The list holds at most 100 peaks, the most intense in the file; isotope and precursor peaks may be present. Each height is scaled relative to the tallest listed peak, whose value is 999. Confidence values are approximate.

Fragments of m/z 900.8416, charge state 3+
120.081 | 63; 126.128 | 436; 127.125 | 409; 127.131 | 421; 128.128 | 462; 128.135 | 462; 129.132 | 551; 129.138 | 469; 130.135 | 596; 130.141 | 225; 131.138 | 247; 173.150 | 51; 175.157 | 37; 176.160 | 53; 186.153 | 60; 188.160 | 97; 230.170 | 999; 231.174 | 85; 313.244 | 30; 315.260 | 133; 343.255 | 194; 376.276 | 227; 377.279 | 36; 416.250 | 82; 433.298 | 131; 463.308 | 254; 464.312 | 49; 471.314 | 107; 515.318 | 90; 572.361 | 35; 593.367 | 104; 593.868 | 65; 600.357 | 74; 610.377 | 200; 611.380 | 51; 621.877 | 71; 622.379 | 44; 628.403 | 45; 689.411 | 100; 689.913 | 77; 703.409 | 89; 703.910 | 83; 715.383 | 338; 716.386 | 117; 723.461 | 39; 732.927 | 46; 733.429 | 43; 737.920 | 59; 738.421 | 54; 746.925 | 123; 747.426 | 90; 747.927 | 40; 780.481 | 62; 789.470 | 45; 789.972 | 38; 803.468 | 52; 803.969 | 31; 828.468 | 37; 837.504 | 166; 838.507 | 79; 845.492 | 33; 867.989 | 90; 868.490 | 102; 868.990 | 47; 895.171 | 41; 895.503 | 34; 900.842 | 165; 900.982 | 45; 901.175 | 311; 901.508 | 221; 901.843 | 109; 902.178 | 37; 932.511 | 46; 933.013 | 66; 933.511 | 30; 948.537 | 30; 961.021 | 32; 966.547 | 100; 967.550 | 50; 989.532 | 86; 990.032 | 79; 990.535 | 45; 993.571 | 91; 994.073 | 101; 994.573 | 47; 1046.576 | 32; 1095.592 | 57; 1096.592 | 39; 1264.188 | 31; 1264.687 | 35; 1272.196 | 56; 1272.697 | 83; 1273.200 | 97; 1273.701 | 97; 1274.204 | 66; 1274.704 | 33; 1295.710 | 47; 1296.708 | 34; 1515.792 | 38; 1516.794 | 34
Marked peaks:
- 376.276: y1+
- 463.308: y2+
- 610.377: y3+
- 723.461: y4+
- 780.481: y5+
- 837.504: y6+
- 966.547: y7+
- 1095.592: y8+
- 1295.710: y10+
- 1515.792: y12+
- 993.571: y14++
- 343.255: b1+
- 471.314: b2+
- 600.357: b3+
- 715.383: b4+
- 828.468: b5+
- 593.367: b6++
- 621.877: b7++
- 703.409: b8++
- 746.925: b9++
- 803.468: b10++
- 867.989: b11++
- 932.511: b12++
- 961.021: b13++
- 989.532: b14++
- 948.537: y7-H2O+
- 737.920: b9-H2O++
- 315.260: a1+
- 572.361: a3+
- 895.171: prec-NH3+++
- 900.842: prec+++
- 120.081: imm. F
- 230.170: intact tag
- 126.128: tag reporter
- 127.125: tag reporter
- 127.131: tag reporter
- 128.128: tag reporter
- 128.135: tag reporter
- 129.132: tag reporter
- 129.138: tag reporter
- 130.135: tag reporter
- 130.141: tag reporter
- 131.138: tag reporter
- 231.174: intact tag 13C
- 377.279: y1+ 13C
- 464.312: y2+ 13C
- 593.868: b6++ 13C
- 611.380: y3+ 13C
- 622.379: b7++ 13C
- 703.910: b8++ 13C
- 716.386: b4+ 13C
- 738.421: b9-H2O++ 13C
- 747.426: b9++ 13C
- 747.927: b9++ 13C2
- 803.969: b10++ 13C
- 838.507: y6+ 13C
- 868.490: b11++ 13C
- 868.990: b11++ 13C2
- 895.503: prec-NH3+++ 13C
- 901.175: prec+++ 13C
- 901.508: prec+++ 13C2
- 901.843: prec+++ 13C3
- 933.013: b12++ 13C
- 933.511: b12++ 13C2
- 967.550: y7+ 13C
- 990.032: b14++ 13C
- 990.535: b14++ 13C2
- 994.073: y14++ 13C
- 994.573: y14++ 13C2
- 1096.592: y8+ 13C
- 1296.708: y10+ 13C
- 1516.794: y12+ 13C
Best hit: (+229.16)-LQEDLK(+229.16)GYSIEEGGLFSK(+229.16) 99%
Mods: a TMT 6/10/11-plex tag on the N-terminus, a TMT 6/10/11-plex tag on K6 and a TMT 6/10/11-plex tag on K18 | Elemental formula: C114[13C]12H201N24[15N]3O37 | Calculated mass: 2699.4990 Da | Bonds covered: 17 of 17 | Precursor neutral mass: 2699.503 Da

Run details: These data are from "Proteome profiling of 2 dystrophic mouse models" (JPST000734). Taxon: Mus musculus. Sample details: strain: C57BL/6 background; material: tibialis anterior muscle; health: mixed: healthy and Duchenne muscular dystrophy models; time: 16 weeks of age; multiplexed genotypes: wild type, mdx, mdx52 (3 mice each); fraction: IEF fraction 44. The protease used was trypsin. MS/MS on Q Exactive, fragmentation by HCD.